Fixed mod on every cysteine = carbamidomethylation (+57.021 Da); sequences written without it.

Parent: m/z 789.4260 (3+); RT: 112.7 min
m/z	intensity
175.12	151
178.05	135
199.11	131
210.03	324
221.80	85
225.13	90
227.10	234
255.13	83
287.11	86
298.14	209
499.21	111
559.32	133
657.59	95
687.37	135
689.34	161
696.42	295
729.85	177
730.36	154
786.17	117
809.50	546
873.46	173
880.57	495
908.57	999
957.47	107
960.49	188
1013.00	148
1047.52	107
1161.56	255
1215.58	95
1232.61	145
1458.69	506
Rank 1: AVARANILVPEANSSWQGDVIR (confidence 99%)
Modified residues: none
Formula: C103H168N32O32
Theoretical neutral mass: 2365.2502 Da
Bonds covered: 11 of 21
Peak assignments: y1 at 175.12, internal PE-CO at 199.11, internal PE at 227.10, internal PEA at 298.14, internal PEANS at 499.21, y5 at 559.32, y6 at 687.37, b7 at 696.42, y13++ at 729.85, b8 at 809.50, y7 at 873.46, a9 at 880.57, b9 at 908.57, y8 at 960.49, y9 at 1047.52, y10 at 1161.56, y11-NH3 at 1215.58, y11 at 1232.61, y13 at 1458.69

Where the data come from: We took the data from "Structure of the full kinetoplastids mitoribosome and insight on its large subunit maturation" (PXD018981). Species in the dataset: Leishmania tarentolae and Trypanosoma cruzi cruzi. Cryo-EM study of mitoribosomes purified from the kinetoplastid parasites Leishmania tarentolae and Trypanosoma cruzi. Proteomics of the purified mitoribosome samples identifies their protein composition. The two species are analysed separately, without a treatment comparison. Proteolysis was carried out with trypsin. MS/MS acquired on Q Exactive.